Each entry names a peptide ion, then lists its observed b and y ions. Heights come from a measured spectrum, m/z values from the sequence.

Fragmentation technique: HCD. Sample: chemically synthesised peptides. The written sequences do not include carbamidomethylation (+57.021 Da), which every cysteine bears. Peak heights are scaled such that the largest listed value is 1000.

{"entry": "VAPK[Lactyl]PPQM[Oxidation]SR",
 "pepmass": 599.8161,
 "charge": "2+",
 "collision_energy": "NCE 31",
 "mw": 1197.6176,
 "peak_list": [[171.11, 106, "b2"], [175.12, 21, "y1"], [262.15, 3, "y2"], [268.17, 12, "b3"], [317.65, 23, "y5++"], [366.18, 355, "y6++"], [409.19, 5, "y3"], [466.24, 53, "y7++"], [468.28, 36, "b4"], [469.24, 14, "b8++"], [514.76, 613, "y8++"], [537.24, 17, "y4"], [550.28, 38, "y9++"], [565.33, 4, "b5"], [634.30, 53, "y5"], [731.35, 1000, "y6"], [931.47, 22, "y7"], [937.48, 4, "b8"], [1028.52, 107, "y8"]]}

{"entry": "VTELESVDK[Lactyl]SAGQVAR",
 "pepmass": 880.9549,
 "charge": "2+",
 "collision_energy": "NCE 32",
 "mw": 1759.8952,
 "peak_list": [[175.12, 395, "y1"], [201.12, 247, "b2"], [246.16, 223, "y2"], [330.17, 593, "b3"], [345.22, 159, "y3"], [443.25, 210, "b4"], [473.28, 139, "y4"], [502.26, 105, "y9++"], [530.30, 538, "y5"], [537.27, 22, "b9++"], [572.29, 25, "b5"], [601.34, 420, "y6"], [616.31, 16, "b11++"], [659.32, 77, "b6"], [659.83, 22, "y12++"], [688.37, 780, "y7"], [758.38, 84, "b14++"], [831.42, 5, "y15++"], [873.42, 64, "b8"], [888.49, 565, "y8"], [1003.52, 917, "y9"], [1073.54, 12, "b9"], [1102.59, 323, "y10"], [1189.62, 1000, "y11"], [1318.66, 480, "y12"], [1431.74, 227, "y13"], [1560.79, 42, "y14"], [1661.83, 19, "y15"]]}

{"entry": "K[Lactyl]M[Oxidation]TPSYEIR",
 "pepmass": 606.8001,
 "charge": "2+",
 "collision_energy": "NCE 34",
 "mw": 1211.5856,
 "peak_list": [[175.12, 175, "y1"], [288.20, 221, "y2"], [348.16, 273, "b2"], [382.70, 59, "y6++"], [417.25, 52, "y3"], [449.21, 115, "b3"], [580.31, 57, "y4"], [667.34, 116, "y5"], [764.39, 1000, "y6"], [865.44, 715, "y7"], [925.40, 8, "b7"], [1012.48, 141, "y8"]]}

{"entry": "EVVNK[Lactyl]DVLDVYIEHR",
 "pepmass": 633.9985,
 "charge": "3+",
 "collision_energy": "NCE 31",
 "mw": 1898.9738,
 "peak_list": [[156.59, 17, "y2++"], [175.12, 573, "y1"], [221.11, 21, "y3++"], [229.12, 741, "b2"], [277.66, 97, "y4++"], [312.18, 599, "y2"], [328.19, 118, "b3"], [359.19, 115, "y5++"], [379.19, 45, "b6++"], [408.72, 102, "y6++"], [428.72, 23, "b7++"], [441.22, 569, "y3"], [442.23, 171, "b4"], [466.24, 87, "y7++"], [522.78, 161, "y8++"], [554.30, 599, "y4"], [572.31, 58, "y9++"], [592.31, 4, "b10++"], [629.82, 145, "y10++"], [642.35, 71, "b5"], [717.37, 1000, "y5"], [729.88, 296, "y11++"], [730.39, 104, "b12++"], [757.37, 180, "b6"], [786.90, 146, "y12++"], [816.44, 350, "y6"], [836.44, 117, "y13++"], [856.44, 217, "b7"], [885.97, 5, "y14++"], [931.46, 730, "y7"], [969.53, 22, "b8"], [1044.55, 444, "y8"], [1084.55, 54, "b9"], [1143.62, 246, "y9"], [1183.62, 20, "b10"], [1258.64, 273, "y10"], [1458.76, 27, "y11"], [1459.77, 37, "b12"], [1572.80, 7, "y12"]]}

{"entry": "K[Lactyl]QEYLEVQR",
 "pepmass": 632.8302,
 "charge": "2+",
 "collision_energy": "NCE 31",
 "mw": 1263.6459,
 "peak_list": [[175.12, 196, "y1"], [266.15, 7, "y4++"], [303.18, 132, "y2"], [322.69, 1, "y5++"], [329.18, 495, "b2"], [402.25, 183, "y3"], [404.22, 13, "y6++"], [458.22, 246, "b3"], [531.29, 301, "y4"], [532.77, 7, "y8++"], [621.29, 47, "b4"], [644.37, 283, "y5"], [734.37, 18, "b5"], [807.44, 474, "y6"], [936.48, 1000, "y7"], [962.48, 8, "b7"], [1064.54, 269, "y8"], [1090.54, 1, "b8"]]}

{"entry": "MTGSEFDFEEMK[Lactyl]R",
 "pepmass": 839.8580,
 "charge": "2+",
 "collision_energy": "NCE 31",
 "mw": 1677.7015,
 "peak_list": [[175.12, 303, "y1"], [233.10, 507, "b2"], [290.12, 117, "b3"], [375.24, 158, "y2"], [377.15, 96, "b4"], [506.19, 66, "b5"], [506.28, 312, "y3"], [587.27, 19, "y8++"], [635.32, 399, "y4"], [653.26, 52, "b6"], [764.36, 488, "y5"], [768.29, 34, "b7"], [774.34, 33, "y12++"], [911.43, 715, "y6"], [915.36, 14, "b8"], [1026.46, 843, "y7"], [1044.40, 22, "b9"], [1173.52, 1000, "y8"], [1302.57, 344, "y9"], [1389.60, 150, "y10"], [1446.62, 416, "y11"], [1547.67, 107, "y12"]]}

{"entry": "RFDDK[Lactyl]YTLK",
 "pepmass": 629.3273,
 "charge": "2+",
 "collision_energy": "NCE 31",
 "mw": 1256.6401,
 "peak_list": [[147.11, 1000, "y1"], [260.20, 454, "y2"], [304.18, 25, "b2"], [361.24, 208, "y3"], [367.68, 87, "b5++"], [419.20, 155, "b3"], [449.21, 43, "b6++"], [499.73, 300, "b7++"], [524.31, 76, "y4"], [534.23, 503, "b4"], [556.27, 24, "b8++"], [724.42, 171, "y5"], [734.35, 474, "b5"], [839.45, 48, "y6"], [897.41, 337, "b6"], [998.46, 470, "b7"], [1101.55, 35, "y8"], [1111.54, 312, "b8"]]}

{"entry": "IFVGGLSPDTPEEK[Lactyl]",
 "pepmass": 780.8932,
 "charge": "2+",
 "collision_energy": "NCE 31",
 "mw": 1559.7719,
 "peak_list": [[261.16, 1000, "b2"], [360.23, 63, "b3"], [444.20, 139, "y7++"], [474.27, 79, "b5"], [477.22, 27, "y3"], [487.72, 31, "y8++"], [544.26, 27, "y9++"], [574.27, 652, "y4"], [587.36, 12, "b6"], [674.39, 19, "b7"], [675.32, 228, "y5"], [771.44, 8, "b8"], [790.35, 51, "y6"], [887.40, 478, "y7"], [974.43, 429, "y8"], [987.51, 22, "b10"], [1087.52, 88, "y9"], [1144.54, 50, "y10"], [1201.56, 666, "y11"], [1300.63, 168, "y12"], [1447.70, 23, "y13"]]}

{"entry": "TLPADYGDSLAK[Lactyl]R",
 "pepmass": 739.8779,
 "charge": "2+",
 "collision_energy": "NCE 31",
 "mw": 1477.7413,
 "peak_list": [[175.12, 1000, "y1"], [215.14, 191, "b2"], [375.24, 10, "y2"], [383.23, 52, "b4"], [446.27, 93, "y3"], [498.26, 82, "b5"], [559.36, 73, "y4"], [632.81, 571, "y11++"], [646.39, 147, "y5"], [761.42, 69, "y6"], [818.44, 283, "y7"], [981.50, 190, "y8"], [1033.48, 5, "b10"], [1096.53, 237, "y9"], [1104.52, 96, "b11"], [1167.56, 196, "y10"], [1264.62, 206, "y11"]]}

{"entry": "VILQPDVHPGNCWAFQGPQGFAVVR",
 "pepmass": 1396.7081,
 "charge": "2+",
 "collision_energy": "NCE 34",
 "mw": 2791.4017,
 "peak_list": [[175.12, 622, "y1"], [213.16, 768, "b2"], [326.24, 528, "b3"], [454.30, 276, "b4"], [902.51, 585, "b8"], [930.52, 539, "y9"], [945.96, 350, "y17++"], [1058.57, 301, "y10"], [1170.06, 304, "y21++"], [1890.91, 1000, "y17"]]}

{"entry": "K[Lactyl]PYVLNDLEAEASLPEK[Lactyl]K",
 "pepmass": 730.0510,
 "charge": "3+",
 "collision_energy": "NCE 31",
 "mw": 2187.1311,
 "peak_list": [[147.11, 153, "y1"], [287.17, 18, "y4++"], [298.18, 38, "b2"], [347.23, 291, "y2"], [394.22, 44, "b6++"], [451.73, 102, "b7++"], [461.24, 52, "b3"], [476.27, 24, "y3"], [487.26, 29, "y8++"], [508.28, 76, "b8++"], [560.31, 151, "b4"], [572.80, 96, "b9++"], [573.32, 1000, "y4"], [587.30, 39, "y10++"], [608.32, 41, "b10++"], [672.84, 55, "b11++"], [673.39, 184, "b5"], [686.41, 263, "y5"], [773.44, 250, "y6"], [787.43, 60, "b6"], [844.48, 205, "y7"], [864.46, 16, "y15++"], [902.46, 417, "b7"], [973.52, 125, "y8"], [1015.55, 133, "b8"], [1044.56, 127, "y9"], [1144.59, 220, "b9"], [1173.60, 32, "y10"], [1215.63, 58, "b10"]]}

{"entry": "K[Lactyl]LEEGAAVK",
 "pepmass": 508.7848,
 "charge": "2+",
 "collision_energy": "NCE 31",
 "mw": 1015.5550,
 "peak_list": [[147.11, 564, "y1"], [246.18, 146, "y2"], [314.21, 256, "b2"], [317.22, 75, "y3"], [350.68, 5, "b6++"], [388.26, 20, "y4"], [408.73, 15, "y8++"], [443.25, 121, "b3"], [445.28, 160, "y5"], [572.29, 45, "b4"], [574.32, 197, "y6"], [700.35, 27, "b6"], [703.36, 1000, "y7"], [771.39, 39, "b7"], [816.45, 435, "y8"], [870.46, 10, "b8"]]}

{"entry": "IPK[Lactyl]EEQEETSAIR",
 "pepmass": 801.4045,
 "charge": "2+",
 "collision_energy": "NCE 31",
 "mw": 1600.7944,
 "peak_list": [[175.12, 588, "y1"], [211.14, 78, "b2"], [288.20, 90, "y2"], [359.24, 39, "y3"], [411.26, 104, "b3"], [446.27, 34, "y4"], [540.30, 41, "b4"], [547.32, 103, "y5"], [596.28, 2, "y10++"], [669.35, 13, "b5"], [676.36, 59, "y6"], [696.34, 50, "y11++"], [744.86, 1000, "y12++"], [797.40, 3, "b6"], [805.41, 56, "y7"], [926.45, 18, "b7"], [933.46, 84, "y8"], [1055.49, 8, "b8"], [1062.51, 136, "y9"], [1191.55, 226, "y10"], [1243.57, 2, "b10"], [1314.61, 6, "b11"], [1391.66, 101, "y11"], [1488.72, 30, "y12"]]}